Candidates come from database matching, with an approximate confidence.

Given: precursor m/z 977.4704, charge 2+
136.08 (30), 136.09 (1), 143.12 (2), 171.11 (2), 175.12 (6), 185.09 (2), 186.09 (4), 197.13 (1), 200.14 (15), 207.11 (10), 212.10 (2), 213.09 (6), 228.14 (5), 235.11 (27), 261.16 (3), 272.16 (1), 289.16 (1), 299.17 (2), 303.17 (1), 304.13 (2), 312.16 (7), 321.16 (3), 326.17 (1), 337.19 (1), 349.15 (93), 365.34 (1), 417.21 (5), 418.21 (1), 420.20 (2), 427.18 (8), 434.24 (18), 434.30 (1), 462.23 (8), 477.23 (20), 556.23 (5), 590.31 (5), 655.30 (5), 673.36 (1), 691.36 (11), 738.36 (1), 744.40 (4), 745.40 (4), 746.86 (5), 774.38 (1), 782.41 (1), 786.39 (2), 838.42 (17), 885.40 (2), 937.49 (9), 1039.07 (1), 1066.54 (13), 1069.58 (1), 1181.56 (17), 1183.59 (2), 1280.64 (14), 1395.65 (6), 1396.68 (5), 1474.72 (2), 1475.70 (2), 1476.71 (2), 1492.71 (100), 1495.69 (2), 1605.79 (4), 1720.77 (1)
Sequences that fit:
* YANLPDVDEVFTIGMNR, probability 0.99
Chemical formula: C86H132N22O28S
Precursor error: -2.0 ppm
Explained intensity: 91%
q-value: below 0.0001
Protein's organism: Paracoccus denitrificans
Order not shown by the fragments: Y1-A2
Peak annotations: y13 1492.71 | b3 349.15 | Imm-Y 136.08 | b2 235.11 | y4 477.23 | a4 434.24 | y10 1181.56 | y7 838.42 | internal-NL-CO 200.14 | y11 1280.64 | y9 1066.54 | y6 691.36 | a2 207.11 | y8 937.49 | b4 462.23 | internal-PDVD 427.18 | internal-PDV 312.16 | internal-PD 213.09 | y12 1395.65 | y1 175.12 | y5 590.31 | internal-PDVDE 556.23 | internal-NL 228.14 | y13++ 746.86 | internal-PDVDEV 655.30 | internal-AN 186.09 | y14 1605.79 | a3 321.16 | y13-NH3 13C 1476.71 | y13-NH3 1475.70 | internal-ANL 299.17 | internal-IG-CO 143.12 | y3 420.20 | y13-H2O 1474.72 | internal-IG 171.11 | internal-PD-CO 185.09 | y2 289.16 | internal-TIG 272.16 | internal-LPD 326.17

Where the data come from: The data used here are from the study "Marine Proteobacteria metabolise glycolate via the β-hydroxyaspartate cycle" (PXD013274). This sample is of Paracoccus denitrificans PD1222 origin. Mid-exponential cells in minimal medium with succinate or glycolate; SDS lysis with heat and sonication, TCEP reduction, iodoacetamide alkylation, SP3 cleanup, trypsin digestion, C18 desalting; LC-MS/MS on Q Exactive. Recorded for this sample: strain: PD1222; material: cells; time: mid-exponential phase; extract: SDS lysate, tryptic peptides (SP3). Cleaved with trypsin. The experiment used Q Exactive as its mass spectrometer.